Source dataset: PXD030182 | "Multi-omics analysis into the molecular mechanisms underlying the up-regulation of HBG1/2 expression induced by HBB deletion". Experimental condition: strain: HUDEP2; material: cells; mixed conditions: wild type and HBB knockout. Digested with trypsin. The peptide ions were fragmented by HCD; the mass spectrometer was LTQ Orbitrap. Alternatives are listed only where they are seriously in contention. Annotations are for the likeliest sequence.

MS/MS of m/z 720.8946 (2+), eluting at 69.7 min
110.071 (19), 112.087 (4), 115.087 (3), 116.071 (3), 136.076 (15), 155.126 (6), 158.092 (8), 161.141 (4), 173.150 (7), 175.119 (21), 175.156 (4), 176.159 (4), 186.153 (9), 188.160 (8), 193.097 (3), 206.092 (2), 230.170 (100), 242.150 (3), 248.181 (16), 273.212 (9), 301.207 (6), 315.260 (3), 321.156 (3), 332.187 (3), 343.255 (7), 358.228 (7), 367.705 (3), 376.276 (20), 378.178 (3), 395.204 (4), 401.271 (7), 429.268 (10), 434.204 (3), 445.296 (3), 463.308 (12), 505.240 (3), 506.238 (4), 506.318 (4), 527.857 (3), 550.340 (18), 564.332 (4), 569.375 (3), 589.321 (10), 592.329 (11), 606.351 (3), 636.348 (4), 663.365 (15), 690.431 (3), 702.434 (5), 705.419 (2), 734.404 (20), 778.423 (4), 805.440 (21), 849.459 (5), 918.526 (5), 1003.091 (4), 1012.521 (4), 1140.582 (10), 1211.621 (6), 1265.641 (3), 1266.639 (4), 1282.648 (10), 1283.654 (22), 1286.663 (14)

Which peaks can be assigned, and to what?
ion	m/z
y1 +R	175.119
y3 +GY	395.204
y5 +LQ	636.348
y7 +AA	778.423
y8 +A	849.459
y9 +Y	1012.521
y11 +GA	1140.582
b1 +(+229.16)-A	301.207
b2 +G	358.228
b3 +A	429.268
b4 +Y	592.329
b5 +A	663.365
b6 +A	734.404
b7 +A	805.440
b8 +L	918.526
y1-NH3	158.092
y2-NH3	321.156
y3-NH3	378.178
y4-NH3	506.238
a1	273.212
a3	401.271
a4	564.332
R-NH3 immonium	112.087
Y immonium	136.076
intact tag	230.170

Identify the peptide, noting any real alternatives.
(+229.16)-AGAYAAALQGYR (0.99)

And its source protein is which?
Sorting nexin-15 (SNX15, Q9NRS6), residues 285 to 296.

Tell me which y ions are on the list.
y1, y3, y5, y7, y8, y9 and y11.